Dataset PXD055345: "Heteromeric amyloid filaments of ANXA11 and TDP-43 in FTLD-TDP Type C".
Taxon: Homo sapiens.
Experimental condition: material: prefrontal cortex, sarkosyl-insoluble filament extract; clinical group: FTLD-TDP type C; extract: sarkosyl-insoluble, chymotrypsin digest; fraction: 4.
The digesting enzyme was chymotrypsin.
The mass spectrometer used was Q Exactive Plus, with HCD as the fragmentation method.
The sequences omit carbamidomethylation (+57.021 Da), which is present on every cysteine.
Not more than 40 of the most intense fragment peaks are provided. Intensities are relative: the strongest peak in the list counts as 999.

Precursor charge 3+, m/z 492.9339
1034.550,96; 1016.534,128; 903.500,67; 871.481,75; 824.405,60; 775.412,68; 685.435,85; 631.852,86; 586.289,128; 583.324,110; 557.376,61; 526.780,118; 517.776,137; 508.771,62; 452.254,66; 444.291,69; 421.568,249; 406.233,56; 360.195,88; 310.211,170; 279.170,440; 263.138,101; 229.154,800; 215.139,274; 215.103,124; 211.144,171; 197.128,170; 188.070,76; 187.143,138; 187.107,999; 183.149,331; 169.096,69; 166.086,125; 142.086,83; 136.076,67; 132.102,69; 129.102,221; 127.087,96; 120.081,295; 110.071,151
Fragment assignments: 110.071 Imm-H, 132.102 y(1), 187.107 a(2), 197.128 internal VP, 211.144 y(2)-H2O, 215.103 b(2), 229.154 y(2), 310.211 internal VPL, 360.195 y(3), 421.568 y(11)(3+), 517.776 y(9)-H2O(2+), 526.780 y(9)(2+), 583.324 y(10)(2+), 631.852 y(11)(2+), 1034.550 y(9)-H2O
Peptide call: DVPLLNEHAKMPL (prob. 99%)
Molecular formula: C66H109N17O19S; Monoisotopic mass: 1475.7806 Da; Precursor mass error: -0.5 ppm; Bonds covered: 6 of 12; Precursor neutral mass: 1475.780 Da; Residues the ladder does not order: D1-V2, L5-K10